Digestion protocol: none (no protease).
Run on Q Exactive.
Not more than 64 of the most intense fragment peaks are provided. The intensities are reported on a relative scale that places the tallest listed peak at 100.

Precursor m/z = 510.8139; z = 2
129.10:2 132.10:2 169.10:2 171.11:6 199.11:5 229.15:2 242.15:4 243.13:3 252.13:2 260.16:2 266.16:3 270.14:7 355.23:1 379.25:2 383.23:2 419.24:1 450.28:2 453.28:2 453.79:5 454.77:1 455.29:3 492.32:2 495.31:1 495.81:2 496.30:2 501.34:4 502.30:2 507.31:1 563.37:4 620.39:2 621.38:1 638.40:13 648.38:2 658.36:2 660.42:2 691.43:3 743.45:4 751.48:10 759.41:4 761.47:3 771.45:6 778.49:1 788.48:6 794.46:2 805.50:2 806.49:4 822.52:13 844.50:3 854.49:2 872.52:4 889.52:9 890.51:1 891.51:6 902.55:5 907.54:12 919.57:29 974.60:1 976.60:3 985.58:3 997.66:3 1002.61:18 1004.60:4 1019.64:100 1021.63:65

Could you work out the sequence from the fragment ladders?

In neutral form, the 2+ precursor at m/z 510.8139 has a mass of 1019.613 Da.

With water plus a proton (19.018) as the starting point, the y ladder from the C-terminus reads:
y1 132.10: +113.08 = L/I
y2 260.16: +128.06 = Q
y4 501.34: +241.18 = a mass that would fit K + L/I
y5 638.40: +137.06 = H
y6 751.48: +113.08 = L/I
y7 822.52: +71.04 = A
y8 919.57: +97.05 = P
Subtracting the last y ion from MH+: 101.05 = T

With a proton (1.007) as the starting point, the b ladder from the N-terminus reads:
b2 199.11: +198.10 = a mass that would fit P + T
b3 270.14: +71.03 = A
b4 383.23: +113.09 = L/I
b6 648.38: +265.15 = a mass that would fit H + K
b7 761.47: +113.09 = L/I
b8 889.52: +128.05 = Q
Delta mass, final b ion to full peptide (MH+ minus water): 113.09 = L/I

b 648.38 plus y 501.34 differs from the neutral mass plus two protons by 128.09 = K

The match is TPALHKLQL (calculated mass 1019.613 Da). Telling L from I takes more than these masses.

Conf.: near certain, 99%
Fragment annotation:
y(1) 132.10
a(2) 171.11
b(2) 199.11
a(3) 242.15
y(2)-NH3 243.13
b(3)-H2O 252.13
y(2) 260.16
b(3) 270.14
y(3)-H2O 355.23
internal LHK 379.25
b(4) 383.23
internal PALH 419.24
internal ALHK 450.28
y(4) 501.34
parent-NH3(2+) 502.30
internal HKLQ 507.31
a(6) 620.39
y(5) 638.40
b(6) 648.38
internal PALHKL 660.42
b(7)-H2O 743.45
y(6) 751.48
b(7) 761.47
y(7)-NH3 805.50
y(7) 822.52
b(8) 889.52
y(8)-NH3 902.55
y(8) 919.57